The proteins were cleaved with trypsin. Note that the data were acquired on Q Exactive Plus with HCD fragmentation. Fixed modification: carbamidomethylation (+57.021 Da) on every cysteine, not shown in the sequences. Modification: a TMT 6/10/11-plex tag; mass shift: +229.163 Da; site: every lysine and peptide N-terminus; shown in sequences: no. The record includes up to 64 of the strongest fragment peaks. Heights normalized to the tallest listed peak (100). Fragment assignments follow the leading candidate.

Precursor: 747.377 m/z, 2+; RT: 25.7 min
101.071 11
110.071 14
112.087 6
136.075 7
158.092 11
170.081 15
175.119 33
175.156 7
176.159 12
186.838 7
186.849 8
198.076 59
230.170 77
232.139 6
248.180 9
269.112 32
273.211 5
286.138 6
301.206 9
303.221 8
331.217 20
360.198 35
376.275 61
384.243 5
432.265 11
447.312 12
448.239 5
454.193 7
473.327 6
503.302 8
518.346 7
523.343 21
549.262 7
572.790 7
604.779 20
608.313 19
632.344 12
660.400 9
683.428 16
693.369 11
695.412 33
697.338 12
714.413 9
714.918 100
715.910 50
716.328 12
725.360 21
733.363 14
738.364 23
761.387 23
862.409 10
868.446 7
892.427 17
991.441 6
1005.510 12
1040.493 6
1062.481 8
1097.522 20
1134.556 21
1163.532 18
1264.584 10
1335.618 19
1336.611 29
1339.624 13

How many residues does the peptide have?
It has 11 residues.

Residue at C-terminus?
R, that is, arginine.

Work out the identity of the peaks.
y1 +R (175.119), y2 +G (232.139), y3 +Q (360.198), y6 +MLE (733.363), y7 +E (862.409), y8 +E (991.441), y9 +A (1062.481), y10 +T (1163.532), b1 +T (331.217), b2 +T (432.265), b3 +A (503.302), b4 +E (632.344), b5 +E (761.387), b6 +M (892.427), b7 +L (1005.510), b8 +E (1134.556), y1-17 (158.092), a1 (303.221), parent-18^2 (738.364), Q immonium (101.071), R-17 immonium (112.087), tag ion (230.170)

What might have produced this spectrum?
TTAEEMLEQGR
Reliability: almost certain
Runners-up: none

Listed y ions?
y1, y2, y3, y6, y7, y8, y9 and y10.

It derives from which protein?
Transaldolase (E8L03_20695, A0ABX6NLS1), residues 91 to 101 (not unique: other genes encoding it, 1).